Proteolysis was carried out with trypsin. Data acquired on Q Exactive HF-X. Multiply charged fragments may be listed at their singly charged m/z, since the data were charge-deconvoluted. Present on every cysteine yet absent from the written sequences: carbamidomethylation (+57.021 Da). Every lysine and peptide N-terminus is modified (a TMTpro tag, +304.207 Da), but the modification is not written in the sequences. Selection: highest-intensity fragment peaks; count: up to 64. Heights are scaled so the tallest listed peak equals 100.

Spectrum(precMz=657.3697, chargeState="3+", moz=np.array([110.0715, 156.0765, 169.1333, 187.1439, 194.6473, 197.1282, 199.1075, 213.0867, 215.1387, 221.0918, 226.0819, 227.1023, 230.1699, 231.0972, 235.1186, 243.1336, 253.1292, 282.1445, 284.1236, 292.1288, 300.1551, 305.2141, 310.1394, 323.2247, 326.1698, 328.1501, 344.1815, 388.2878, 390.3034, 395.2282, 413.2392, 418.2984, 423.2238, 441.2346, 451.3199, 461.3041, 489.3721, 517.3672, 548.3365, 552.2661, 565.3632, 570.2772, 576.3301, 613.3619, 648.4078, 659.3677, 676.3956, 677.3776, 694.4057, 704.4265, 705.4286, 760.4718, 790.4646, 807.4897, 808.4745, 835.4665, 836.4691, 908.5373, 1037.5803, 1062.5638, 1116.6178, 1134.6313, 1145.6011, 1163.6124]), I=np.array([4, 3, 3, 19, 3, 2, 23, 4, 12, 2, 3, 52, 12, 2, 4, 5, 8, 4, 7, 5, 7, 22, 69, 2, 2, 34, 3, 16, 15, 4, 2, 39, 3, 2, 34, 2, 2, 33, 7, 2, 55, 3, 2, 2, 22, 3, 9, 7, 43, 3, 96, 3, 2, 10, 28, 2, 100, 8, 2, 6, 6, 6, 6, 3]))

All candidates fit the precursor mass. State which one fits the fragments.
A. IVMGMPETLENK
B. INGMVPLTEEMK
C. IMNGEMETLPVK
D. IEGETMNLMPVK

A - IVMGMPETLENK. b and y ion matches: 14 for A, 3 for B, 2 for C and 2 for D.

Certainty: 99%
Labelled peaks: 187.1439 TL-CO internal, 197.1282 TL-H2O internal, 199.1075 PE-CO internal, 213.0867 ET-H2O internal, 215.1387 TL internal, 227.1023 PE internal, 231.0972 ET internal, 243.1336 LE internal, 305.2141 whole tag, 310.1394 PET-H2O internal, 326.1698 ETL-H2O internal, 328.1501 PET internal, 344.1815 ETL internal, 390.3034 a1, 418.2984 b1, 441.2346 PETL internal, 451.3199 y1, 489.3721 a2, 517.3672 b2, 548.3365 y2-NH3, 565.3632 y2, 570.2772 PETLE internal, 648.4078 b3, 676.3956 y3-H2O, 677.3776 y3-NH3, 694.4057 y3, 705.4286 b4, 790.4646 y4-NH3, 807.4897 y4, 808.4745 a5, 836.4691 b5, 908.5373 y5, 1037.5803 y6, 1062.5638 b7, 1116.6178 y7-H2O, 1134.6313 y7, 1145.6011 b8-H2O, 1163.6124 b8